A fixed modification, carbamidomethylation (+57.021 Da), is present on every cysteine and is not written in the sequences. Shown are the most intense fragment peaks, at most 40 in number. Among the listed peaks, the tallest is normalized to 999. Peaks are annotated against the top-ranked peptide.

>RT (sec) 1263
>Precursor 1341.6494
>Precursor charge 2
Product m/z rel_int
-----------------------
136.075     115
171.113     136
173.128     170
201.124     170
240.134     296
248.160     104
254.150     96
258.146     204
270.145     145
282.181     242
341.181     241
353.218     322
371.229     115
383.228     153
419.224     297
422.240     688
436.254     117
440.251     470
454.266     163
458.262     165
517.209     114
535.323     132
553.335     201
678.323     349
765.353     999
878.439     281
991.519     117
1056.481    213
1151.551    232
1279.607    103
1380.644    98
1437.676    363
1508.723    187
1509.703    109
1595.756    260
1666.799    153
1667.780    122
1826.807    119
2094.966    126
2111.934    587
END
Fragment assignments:
  248.160 y2
  419.224 y4
  678.323 y6
  765.353 y7
  878.439 y8
  991.519 y9
  1151.551 y10
  1279.607 y11
  1380.644 y12
  1437.676 y13
  1508.723 y14
  1595.756 y15
  1666.799 y16
  1826.807 y17
  2111.934 y20
  1056.481 y20++
  171.113 b2
  258.146 b3
  371.229 b4
  458.262 b5
  240.134 b3-H2O
  353.218 b4-H2O
  440.251 b5-H2O
  553.335 b6-H2O
  173.128 int(SI-CO)
  201.124 int(SI)
  517.209 int(PTSCA)
Best hit: VASISLPTSCASAGTQCLISGW(+15.99)GNTK (0.75); alternatively anything else (0.25)

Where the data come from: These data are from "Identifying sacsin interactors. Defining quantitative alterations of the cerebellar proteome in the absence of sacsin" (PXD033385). Species listed for the study: Homo sapiens and Mus musculus. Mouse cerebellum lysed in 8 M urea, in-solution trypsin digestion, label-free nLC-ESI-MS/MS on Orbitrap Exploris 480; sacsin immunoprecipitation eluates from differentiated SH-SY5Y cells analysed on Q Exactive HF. Peptides were produced with trypsin as the protease. Frag. method: HCD.